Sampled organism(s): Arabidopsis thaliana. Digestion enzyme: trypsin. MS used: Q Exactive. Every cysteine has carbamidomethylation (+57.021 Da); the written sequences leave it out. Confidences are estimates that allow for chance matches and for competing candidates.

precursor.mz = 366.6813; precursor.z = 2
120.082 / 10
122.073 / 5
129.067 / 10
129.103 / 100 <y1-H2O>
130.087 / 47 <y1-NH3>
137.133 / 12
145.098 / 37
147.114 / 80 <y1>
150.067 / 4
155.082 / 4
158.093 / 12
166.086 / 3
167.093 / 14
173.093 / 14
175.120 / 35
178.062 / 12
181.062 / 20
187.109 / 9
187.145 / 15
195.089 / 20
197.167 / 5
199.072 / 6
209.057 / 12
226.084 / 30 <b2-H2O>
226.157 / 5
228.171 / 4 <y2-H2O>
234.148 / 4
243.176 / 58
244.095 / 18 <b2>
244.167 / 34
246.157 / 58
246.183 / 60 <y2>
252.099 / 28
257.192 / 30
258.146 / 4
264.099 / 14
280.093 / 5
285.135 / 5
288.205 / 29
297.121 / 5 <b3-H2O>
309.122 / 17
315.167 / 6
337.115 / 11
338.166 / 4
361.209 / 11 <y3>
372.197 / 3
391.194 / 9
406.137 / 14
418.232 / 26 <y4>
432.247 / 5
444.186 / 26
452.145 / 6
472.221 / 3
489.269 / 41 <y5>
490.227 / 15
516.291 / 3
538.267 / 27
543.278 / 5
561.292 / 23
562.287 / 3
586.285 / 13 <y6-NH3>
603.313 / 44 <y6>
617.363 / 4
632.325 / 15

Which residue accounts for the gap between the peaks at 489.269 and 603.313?
The separation is 114.044, consistent with asparagine (N) at residue mass 114.043.

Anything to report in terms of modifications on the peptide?
No.

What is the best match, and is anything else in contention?
ENAGDVK
Assignment confidence: 0.99